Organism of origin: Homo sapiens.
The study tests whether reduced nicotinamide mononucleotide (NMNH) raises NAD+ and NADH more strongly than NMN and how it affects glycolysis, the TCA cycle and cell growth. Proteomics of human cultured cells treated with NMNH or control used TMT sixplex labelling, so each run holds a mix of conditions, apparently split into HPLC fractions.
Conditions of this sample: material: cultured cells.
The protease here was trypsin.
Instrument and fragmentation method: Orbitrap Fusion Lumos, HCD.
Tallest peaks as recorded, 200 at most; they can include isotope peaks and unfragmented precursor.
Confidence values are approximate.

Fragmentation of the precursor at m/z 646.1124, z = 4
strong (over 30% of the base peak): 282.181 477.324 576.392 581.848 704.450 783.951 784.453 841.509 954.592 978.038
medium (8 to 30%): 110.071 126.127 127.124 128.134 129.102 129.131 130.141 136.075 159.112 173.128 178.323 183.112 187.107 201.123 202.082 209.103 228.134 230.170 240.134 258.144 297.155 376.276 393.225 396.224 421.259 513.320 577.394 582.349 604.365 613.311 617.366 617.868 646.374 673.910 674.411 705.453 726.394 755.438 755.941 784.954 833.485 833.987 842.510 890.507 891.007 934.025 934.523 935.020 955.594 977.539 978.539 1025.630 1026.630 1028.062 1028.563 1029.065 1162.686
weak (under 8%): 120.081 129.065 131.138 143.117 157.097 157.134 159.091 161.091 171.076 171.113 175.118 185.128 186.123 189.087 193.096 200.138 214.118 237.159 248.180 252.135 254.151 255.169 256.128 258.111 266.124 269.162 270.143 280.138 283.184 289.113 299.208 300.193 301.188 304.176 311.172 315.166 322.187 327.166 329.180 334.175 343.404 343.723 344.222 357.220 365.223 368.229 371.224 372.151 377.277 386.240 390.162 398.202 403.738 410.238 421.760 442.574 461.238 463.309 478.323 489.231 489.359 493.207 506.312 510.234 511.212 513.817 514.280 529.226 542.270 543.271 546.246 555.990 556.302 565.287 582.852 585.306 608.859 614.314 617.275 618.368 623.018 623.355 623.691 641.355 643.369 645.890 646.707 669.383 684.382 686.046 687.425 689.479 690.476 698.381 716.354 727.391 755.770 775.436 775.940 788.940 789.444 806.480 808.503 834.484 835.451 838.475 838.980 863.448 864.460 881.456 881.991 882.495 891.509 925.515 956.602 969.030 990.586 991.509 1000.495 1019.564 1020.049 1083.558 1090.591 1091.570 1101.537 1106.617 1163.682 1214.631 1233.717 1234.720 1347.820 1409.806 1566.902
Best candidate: ISVAGVTSSNVGYLAHAIHQVTK(+229.16) (99%)
PTMs: a TMT 6/10/11-plex tag on K23 | Error: -0.8 ppm | Matched intensity: 81% | Cleavages seen: 19 of 22 | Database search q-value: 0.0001 | Protein: Aspartate aminotransferase, mitochondrial (GOT2, P00505) | Location: 408-430 | Organism: Homo sapiens | Observed mass: 2580.420 Da
Peak annotations: y12^2 = 783.951, y12^2+i = 784.453, y5 = 841.509, y3 = 576.392, y2 = 477.324, y4 = 704.450, b3-18 = 282.181, y8^2 = 581.848, y6 = 954.592, y16^2+i = 978.038, b2 = 201.123, y9^2 = 617.366, y17^2+i = 1028.563, y1 = 376.276, y7 = 1025.630, y15^2+i = 934.523, y13^2 = 833.485, y16^2 = 977.539, y10^2 = 673.910, y13^2+i = 833.987, y17^2 = 1028.062, y12^2+2i = 784.954, y15^2 = 934.025, y10^2+i = 674.411, a2 = 173.128, SV-28 internal = 159.112, y14^2 = 890.507, y14^2+i = 891.007, b2-18 = 183.112, y5+i = 842.510, y9^2+i = 617.868, y8^2+i = 582.349, y11^2+i = 755.941, y11^2 = 755.438, imm. H = 110.071, y6+i = 955.594, y8 = 1162.686, QV internal = 228.134, SVA internal = 258.144, GV-28 internal = 129.102, tag reporter = 130.141, tag reporter = 129.131, cleaved tag = 230.170, y3+i = 577.394, y7+i = 1026.630, y16^2+2i = 978.539, y5^2 = 421.259, y17^2+2i = 1029.065, tag reporter = 126.127, imm. Y = 136.075, SV internal = 187.107, y4+i = 705.453, y7^2 = 513.320, tag reporter = 128.134, AH internal = 209.103, SVA-18 internal = 240.134, y15^2+2i = 935.020, SN internal = 202.082, tag reporter = 127.124, LAHA internal = 393.225, VA-28 internal = 143.117, SVAG internal = 315.166, LAH internal = 322.187, y8+i = 1163.682, QVT-18 internal = 311.172, y2+i = 478.323, QVT internal = 329.180, y14^2+2i = 891.509, y4-17 = 687.425, VA internal = 171.113, AHA internal = 280.138, TSSN internal = 390.162, b3 = 300.193, TS-28 internal = 161.091, y13^2+2i = 834.484, y5^2+i = 421.760, NV-28 internal = 186.123, y9 = 1233.717, HQ internal = 266.124, TS internal = 189.087, y12-17^2 = 775.436, y14-17^2+i = 882.495, tag reporter = 131.138, y1+i = 377.277, TS-18 internal = 171.076, GYL internal = 334.175, b5-18 = 410.238, y15^3 = 623.018, y7^2+i = 513.817, b3-18+i = 283.184, y9+i = 1234.720, y9^2+2i = 618.368, y14-17^2 = 881.991, y4-18^2 = 343.723, NV internal = 214.118, QV-28 internal = 200.138, y16-17^2 = 969.030, y15^3+i = 623.355, y12-17^2+i = 775.940, y4-18^2+i = 344.222, LA internal = 185.128, y8^2+2i = 582.852, SSN internal = 289.113, y13^3 = 555.990, GV internal = 157.097, y15-17^2 = 925.515, y12 = 1566.902, LA-28 internal = 157.134, AG internal = 129.065, y9-17^2 = 608.859, y6+2i = 956.602, y15^3+2i = 623.691